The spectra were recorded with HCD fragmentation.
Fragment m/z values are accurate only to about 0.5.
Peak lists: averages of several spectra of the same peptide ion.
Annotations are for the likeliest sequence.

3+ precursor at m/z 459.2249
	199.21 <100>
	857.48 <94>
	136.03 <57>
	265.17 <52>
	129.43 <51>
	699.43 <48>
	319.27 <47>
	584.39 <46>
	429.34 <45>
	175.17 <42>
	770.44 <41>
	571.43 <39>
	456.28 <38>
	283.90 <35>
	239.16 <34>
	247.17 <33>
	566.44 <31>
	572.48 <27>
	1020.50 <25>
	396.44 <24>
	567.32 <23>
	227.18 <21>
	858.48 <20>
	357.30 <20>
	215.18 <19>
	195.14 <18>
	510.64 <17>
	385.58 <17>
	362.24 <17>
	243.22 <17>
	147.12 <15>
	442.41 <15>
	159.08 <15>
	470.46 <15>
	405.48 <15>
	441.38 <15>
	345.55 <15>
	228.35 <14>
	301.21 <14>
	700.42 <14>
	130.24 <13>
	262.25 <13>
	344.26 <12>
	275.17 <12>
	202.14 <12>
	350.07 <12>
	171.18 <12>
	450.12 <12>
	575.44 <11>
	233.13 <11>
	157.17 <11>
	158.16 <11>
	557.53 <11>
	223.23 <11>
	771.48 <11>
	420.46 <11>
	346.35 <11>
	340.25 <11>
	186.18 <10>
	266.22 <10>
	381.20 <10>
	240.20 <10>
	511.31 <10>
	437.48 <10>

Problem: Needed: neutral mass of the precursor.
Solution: A neutral mass of 1374.653 Da follows from (m/z − 1.00728) × 3.

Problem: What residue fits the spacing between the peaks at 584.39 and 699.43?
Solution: A residue mass of 115.03, that of aspartate (D), matches the observed gap of 115.04.

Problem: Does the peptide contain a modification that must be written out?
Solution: No, there is none to report.

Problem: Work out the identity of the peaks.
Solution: 175.17 [y1], 262.25 [y2], 319.27 [y3], 456.28 [y4], 584.39 [y5], 699.43 [y6], 770.44 [y7], 857.48 [y8], 429.34 [y8^2], 1020.50 [y9], 575.44 [y10^2], 227.18 [b2], 157.17 [y1-H2O], 301.21 [y3-H2O], 199.21 [a2], 136.03 [Imm-Y], 700.42 [y6 isotope], 771.48 [y7 isotope], 858.48 [y8 isotope]

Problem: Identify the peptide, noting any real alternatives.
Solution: {"IIEYSADQHGSR": 0.99}

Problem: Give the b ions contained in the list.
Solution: b2.